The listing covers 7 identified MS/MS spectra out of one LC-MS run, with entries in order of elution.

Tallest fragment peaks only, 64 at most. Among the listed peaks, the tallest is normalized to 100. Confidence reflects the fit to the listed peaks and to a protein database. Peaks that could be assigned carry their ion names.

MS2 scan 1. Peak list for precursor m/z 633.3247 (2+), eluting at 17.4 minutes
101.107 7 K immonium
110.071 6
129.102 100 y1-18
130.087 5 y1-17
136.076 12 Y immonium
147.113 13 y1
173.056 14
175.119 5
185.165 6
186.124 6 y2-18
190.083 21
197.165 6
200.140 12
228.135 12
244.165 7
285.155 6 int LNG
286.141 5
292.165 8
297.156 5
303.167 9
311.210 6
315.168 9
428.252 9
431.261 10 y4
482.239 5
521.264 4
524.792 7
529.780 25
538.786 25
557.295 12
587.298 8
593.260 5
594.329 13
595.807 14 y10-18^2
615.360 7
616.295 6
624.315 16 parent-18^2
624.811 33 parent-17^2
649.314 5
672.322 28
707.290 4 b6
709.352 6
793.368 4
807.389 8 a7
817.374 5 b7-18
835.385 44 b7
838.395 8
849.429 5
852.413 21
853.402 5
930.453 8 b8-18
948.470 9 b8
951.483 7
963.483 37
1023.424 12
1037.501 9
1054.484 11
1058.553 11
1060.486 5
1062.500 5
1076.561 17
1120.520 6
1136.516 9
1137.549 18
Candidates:
  GELEDYKLNGK [99%]
PTMs: none
Theoretical neutral mass: 1264.6299 Da
Error: +3.9 ppm
Bond coverage: 4 of 10

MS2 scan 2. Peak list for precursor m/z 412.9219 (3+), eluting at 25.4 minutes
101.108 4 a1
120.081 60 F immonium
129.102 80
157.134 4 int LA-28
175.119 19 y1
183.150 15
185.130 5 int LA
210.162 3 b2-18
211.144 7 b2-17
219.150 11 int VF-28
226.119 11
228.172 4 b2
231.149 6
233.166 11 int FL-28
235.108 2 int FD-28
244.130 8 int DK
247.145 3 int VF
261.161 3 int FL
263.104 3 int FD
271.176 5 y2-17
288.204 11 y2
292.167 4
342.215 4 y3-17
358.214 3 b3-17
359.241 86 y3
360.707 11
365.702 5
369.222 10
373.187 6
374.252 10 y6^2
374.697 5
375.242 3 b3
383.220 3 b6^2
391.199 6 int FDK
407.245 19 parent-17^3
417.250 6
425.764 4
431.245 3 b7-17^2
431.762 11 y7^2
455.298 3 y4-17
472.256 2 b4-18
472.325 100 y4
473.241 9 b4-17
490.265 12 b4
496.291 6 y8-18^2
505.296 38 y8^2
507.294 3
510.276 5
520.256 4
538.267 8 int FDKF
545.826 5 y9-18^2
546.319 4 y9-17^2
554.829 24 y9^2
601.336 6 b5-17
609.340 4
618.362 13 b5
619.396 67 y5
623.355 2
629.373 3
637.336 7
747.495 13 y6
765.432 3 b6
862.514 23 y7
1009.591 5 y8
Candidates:
  KVFDKFLAIR [99%]
PTMs: none
Theoretical neutral mass: 1235.7390 Da
Error: +3.9 ppm
Bond coverage: 9 of 9

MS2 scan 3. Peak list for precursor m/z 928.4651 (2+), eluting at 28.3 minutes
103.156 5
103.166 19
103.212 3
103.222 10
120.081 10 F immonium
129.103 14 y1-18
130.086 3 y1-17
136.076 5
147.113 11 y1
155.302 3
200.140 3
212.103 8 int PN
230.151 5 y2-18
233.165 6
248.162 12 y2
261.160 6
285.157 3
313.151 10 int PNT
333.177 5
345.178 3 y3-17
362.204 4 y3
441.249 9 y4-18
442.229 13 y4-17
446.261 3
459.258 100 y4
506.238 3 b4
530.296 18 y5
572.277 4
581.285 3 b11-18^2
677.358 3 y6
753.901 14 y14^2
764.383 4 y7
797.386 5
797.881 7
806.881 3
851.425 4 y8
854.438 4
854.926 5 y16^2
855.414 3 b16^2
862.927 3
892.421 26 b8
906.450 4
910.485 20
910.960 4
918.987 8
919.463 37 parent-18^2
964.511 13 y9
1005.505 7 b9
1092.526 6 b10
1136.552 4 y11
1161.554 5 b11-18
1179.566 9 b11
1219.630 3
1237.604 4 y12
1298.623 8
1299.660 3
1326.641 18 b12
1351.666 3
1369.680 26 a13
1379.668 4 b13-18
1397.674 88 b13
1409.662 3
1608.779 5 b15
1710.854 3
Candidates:
  FSDRITGDLSSFAPNTK [99%]
PTMs: none
Theoretical neutral mass: 1854.9112 Da
Error: +2.4 ppm
Bond coverage: 14 of 16

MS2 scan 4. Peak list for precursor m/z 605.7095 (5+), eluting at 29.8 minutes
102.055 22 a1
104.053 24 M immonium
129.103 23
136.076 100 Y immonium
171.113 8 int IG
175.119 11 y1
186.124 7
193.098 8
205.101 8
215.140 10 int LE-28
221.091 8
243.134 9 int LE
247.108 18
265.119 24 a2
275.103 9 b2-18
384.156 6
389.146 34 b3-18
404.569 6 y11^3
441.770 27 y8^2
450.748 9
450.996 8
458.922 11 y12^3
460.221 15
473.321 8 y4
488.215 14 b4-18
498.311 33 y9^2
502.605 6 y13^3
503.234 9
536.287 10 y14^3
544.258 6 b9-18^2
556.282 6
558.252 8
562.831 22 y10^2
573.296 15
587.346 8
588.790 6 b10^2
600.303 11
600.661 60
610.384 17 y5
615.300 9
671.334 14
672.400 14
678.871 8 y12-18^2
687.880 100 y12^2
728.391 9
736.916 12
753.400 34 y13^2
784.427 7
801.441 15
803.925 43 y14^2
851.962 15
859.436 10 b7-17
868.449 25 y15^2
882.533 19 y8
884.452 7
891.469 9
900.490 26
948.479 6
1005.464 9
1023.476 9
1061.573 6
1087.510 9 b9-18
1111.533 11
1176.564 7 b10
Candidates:
  EYNVLKENDALETMYSEIGSKHAVKR [90%]
PTMs: none
Theoretical neutral mass: 3023.5022 Da
Error: +2.9 ppm
Bond coverage: 12 of 25

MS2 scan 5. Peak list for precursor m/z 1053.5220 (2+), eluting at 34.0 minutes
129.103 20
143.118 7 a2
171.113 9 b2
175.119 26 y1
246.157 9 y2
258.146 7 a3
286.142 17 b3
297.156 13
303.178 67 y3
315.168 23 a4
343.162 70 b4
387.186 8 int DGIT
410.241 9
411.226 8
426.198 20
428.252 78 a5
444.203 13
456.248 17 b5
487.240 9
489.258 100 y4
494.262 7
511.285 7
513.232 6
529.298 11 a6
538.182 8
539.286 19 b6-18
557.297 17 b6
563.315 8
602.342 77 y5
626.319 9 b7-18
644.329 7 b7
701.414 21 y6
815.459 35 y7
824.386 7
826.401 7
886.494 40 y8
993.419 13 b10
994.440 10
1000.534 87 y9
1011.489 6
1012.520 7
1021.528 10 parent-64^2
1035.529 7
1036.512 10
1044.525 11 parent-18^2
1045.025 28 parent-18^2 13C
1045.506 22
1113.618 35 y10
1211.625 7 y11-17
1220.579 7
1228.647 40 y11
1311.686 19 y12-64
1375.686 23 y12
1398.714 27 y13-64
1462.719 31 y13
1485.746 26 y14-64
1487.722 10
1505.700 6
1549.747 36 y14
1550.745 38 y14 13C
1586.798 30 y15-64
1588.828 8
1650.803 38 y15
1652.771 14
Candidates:
  IGDGITSSM[Oxidation]DINANVIWGAR [99%]
PTMs: oxidation on M9
Theoretical neutral mass: 2105.0212 Da
Error: +3.9 ppm
Bond coverage: 18 of 19

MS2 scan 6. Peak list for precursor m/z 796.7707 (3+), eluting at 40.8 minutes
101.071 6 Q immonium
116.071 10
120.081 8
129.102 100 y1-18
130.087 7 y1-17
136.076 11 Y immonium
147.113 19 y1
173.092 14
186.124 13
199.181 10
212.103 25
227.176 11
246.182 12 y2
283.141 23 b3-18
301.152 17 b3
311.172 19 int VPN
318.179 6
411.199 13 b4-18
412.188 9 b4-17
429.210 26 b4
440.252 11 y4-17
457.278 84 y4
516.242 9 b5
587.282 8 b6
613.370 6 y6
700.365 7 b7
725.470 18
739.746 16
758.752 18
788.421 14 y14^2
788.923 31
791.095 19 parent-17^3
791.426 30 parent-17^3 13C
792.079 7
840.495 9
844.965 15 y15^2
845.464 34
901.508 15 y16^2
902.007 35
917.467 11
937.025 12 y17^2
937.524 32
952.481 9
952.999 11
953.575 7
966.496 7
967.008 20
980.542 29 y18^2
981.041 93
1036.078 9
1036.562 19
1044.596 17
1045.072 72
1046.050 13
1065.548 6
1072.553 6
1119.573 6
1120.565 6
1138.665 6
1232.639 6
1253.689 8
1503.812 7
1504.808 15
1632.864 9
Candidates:
  DGKQSAIIGNILRDMYGVPNVK [90%]
PTMs: none
Theoretical neutral mass: 2387.2631 Da
Error: +11.4 ppm
Bond coverage: 10 of 21

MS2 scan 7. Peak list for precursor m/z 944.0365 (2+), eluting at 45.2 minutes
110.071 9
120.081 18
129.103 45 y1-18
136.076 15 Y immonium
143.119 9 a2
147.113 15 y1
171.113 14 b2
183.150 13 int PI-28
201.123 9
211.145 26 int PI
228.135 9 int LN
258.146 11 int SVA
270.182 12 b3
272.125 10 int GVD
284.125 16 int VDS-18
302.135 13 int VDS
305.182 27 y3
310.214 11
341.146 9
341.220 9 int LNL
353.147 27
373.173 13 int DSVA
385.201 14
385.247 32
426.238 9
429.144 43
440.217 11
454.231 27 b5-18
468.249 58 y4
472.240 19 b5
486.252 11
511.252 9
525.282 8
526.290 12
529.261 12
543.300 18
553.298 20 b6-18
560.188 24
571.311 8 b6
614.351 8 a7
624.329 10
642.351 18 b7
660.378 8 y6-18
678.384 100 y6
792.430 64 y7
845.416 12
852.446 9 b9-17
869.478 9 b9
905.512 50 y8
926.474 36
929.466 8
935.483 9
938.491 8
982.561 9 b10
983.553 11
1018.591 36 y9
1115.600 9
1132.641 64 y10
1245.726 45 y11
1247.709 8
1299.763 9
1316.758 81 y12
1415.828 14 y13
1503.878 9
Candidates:
  LGVDSVALNLLNPIYGTK [99%]
PTMs: none
Theoretical neutral mass: 1886.0513 Da
Error: +3.8 ppm
Bond coverage: 13 of 17

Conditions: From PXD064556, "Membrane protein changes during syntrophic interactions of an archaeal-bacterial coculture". Species in the dataset: Nitratidesulfovibrio vulgaris str. Hildenborough and Methanococcus maripaludis S2. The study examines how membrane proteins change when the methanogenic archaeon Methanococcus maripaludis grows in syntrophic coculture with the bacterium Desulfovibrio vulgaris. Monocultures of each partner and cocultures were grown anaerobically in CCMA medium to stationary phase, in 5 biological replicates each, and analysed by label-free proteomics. The protease here was trypsin. Which instrument and fragmentation? Orbitrap Exploris 480 and HCD.